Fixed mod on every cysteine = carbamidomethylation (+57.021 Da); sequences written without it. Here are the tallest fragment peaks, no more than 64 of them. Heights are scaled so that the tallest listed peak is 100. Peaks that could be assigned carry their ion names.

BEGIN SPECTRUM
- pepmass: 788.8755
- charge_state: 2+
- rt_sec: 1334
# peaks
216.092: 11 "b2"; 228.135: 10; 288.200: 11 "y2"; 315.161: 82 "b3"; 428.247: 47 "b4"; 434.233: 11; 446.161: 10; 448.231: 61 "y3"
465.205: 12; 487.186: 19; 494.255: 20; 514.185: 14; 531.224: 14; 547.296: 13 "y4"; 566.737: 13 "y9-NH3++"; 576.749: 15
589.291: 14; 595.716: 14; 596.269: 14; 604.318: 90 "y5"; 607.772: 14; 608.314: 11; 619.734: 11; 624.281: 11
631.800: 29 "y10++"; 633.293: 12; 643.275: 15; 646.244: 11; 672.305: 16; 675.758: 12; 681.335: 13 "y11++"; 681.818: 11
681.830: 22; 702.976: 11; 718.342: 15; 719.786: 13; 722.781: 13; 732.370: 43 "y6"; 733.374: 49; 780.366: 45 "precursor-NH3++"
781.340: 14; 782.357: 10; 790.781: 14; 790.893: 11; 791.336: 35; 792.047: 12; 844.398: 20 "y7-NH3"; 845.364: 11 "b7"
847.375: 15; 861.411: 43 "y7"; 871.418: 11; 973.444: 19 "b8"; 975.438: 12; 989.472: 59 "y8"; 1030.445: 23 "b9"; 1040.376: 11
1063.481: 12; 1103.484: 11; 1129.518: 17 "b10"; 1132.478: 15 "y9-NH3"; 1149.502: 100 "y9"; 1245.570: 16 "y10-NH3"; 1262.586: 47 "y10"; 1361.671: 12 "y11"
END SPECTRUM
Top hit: SQVLCQEQGVCIR
P(correct): 0.99
Modifications: only the fixed ones | Theoretical neutral mass: 1575.7497 Da | Share of listed intensity explained: 59% | Bonds covered: 10 of 12 | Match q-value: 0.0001 | Observed mass: 1575.736 Da | Peptide ends: one end was not made by the enzyme

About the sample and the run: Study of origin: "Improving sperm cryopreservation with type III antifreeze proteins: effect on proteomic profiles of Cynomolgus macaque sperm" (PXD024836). Recorded for this sample: organism: Macaca fascicularis; material: sperm. Enzyme used for proteolysis: trypsin. What were the spectra measured on? timsTOF Pro.